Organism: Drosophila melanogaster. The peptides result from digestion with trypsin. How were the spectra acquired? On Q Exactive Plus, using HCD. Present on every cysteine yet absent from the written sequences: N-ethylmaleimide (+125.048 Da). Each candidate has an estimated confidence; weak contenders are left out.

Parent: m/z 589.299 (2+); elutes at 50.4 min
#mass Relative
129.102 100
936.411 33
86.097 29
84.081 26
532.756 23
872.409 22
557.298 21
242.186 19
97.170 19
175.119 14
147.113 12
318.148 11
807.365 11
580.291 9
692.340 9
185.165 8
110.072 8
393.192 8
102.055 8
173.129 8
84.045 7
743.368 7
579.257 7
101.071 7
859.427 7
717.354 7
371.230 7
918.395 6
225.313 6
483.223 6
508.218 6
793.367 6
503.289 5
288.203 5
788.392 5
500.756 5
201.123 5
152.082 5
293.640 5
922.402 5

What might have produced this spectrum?
LKEDLADAM[+15.9949]R
Confidence: 99%

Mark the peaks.
84.045 → imm E-H2O
84.081 → imm K-NH3
86.097 → imm L/I
102.055 → imm E
175.119 → y1
242.186 → b2
371.230 → b3
393.192 → y3
500.756 → y9-CH4SO^2
508.218 → y4
532.756 → y9^2
557.298 → precursor-CH4SO^2
579.257 → y5
580.291 → precursor-H2O^2
692.340 → y6
743.368 → y7-CH4SO
807.365 → y7
872.409 → y8-CH4SO
918.395 → y8-H2O
936.411 → y8

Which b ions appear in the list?
b2 and b3.

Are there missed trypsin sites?
Uncut after K2; total 1.

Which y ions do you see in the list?
y1, y3, y4, y5, y6, y7, y8 and y9.

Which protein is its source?
Breast carcinoma-amplified sequence 3 homolog (rudhira, Q8SY41), residues 917 to 926.